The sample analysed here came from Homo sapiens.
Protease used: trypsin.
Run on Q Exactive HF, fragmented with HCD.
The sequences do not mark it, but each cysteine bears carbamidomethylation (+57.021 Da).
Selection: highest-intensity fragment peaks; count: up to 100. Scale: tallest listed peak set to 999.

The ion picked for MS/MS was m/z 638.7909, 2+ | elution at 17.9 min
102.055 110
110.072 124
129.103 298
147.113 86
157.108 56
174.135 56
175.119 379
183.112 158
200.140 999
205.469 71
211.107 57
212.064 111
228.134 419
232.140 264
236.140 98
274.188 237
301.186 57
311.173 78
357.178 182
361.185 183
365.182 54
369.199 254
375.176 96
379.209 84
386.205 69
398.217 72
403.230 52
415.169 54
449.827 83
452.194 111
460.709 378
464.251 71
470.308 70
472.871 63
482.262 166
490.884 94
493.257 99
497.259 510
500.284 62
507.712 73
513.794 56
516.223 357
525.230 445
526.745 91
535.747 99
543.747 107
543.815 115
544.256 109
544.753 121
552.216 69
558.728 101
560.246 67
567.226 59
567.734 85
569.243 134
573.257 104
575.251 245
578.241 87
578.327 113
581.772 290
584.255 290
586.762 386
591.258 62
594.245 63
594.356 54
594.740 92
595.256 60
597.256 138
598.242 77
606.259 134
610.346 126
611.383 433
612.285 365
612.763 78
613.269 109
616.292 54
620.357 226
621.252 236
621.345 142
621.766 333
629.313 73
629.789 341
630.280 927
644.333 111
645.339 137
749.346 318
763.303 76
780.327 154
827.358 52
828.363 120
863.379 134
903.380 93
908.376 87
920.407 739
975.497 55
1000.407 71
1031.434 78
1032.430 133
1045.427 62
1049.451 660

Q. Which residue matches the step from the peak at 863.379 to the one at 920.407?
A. The difference is 57.028, which corresponds to glycine (G), residue mass 57.021.

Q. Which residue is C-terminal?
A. That is arginine (R).

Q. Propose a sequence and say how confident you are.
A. NLEGNHDQHGR [firm]

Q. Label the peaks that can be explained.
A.
102.06 E immonium
110.07 H immonium
157.11 y1-H2O
175.12 y1
200.14 a2
211.11 b2-NH3
228.13 b2
232.14 y2
357.18 b3
369.20 y3
375.18 y6(2+)
452.19 y8-NH3(2+)
460.71 y8(2+)
497.26 y4
516.22 y9-H2O(2+)
525.23 y9(2+)
573.26 y10-NH3(2+)
581.77 y10(2+)
595.26 y5-NH3
612.29 y5
629.79 precursor-H2O(2+)
630.28 precursor-NH3(2+)
749.35 y6
763.30 b7-NH3
780.33 b7
863.38 y7
903.38 y8-NH3
920.41 y8
1031.43 y9-H2O
1032.43 y9-NH3
1049.45 y9

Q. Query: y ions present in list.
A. y1, y2, y3, y4, y5, y6, y7, y8, y9 and y10.